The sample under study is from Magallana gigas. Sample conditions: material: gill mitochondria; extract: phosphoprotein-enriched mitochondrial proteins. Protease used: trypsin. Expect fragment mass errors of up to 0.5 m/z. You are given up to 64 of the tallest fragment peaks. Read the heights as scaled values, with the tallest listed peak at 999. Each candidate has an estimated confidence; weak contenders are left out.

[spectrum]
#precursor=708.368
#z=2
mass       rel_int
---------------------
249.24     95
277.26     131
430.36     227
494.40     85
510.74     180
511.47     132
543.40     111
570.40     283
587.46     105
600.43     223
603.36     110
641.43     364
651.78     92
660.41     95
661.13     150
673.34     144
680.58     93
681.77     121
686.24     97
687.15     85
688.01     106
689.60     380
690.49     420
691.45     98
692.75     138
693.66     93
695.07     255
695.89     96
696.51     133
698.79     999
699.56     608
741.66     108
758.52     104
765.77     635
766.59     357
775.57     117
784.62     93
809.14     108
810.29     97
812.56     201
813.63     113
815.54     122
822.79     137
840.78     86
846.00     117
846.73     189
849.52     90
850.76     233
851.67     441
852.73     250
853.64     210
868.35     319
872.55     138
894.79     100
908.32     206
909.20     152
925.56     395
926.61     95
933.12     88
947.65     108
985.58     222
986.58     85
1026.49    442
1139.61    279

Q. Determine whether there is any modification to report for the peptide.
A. Negative.

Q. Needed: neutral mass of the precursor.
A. In daltons, 1414.721, from (m/z − 1.00728) × 2.

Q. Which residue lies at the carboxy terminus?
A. Arginine [R].

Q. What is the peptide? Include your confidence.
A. IYITGNIFDFGR - 99%

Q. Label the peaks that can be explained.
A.
ion	m/z
a2	249.24
b2	277.26
y4	494.40
y10++	570.40
y5	641.43
b7-NH3	758.52
b7	775.57
y7	868.35
y8	925.56
y8 isotope	926.61
y9	1026.49
y10	1139.61

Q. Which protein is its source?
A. Uncharacterized protein (A0A8W8MG40), residues 170 to 181.

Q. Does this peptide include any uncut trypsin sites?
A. No missed sites.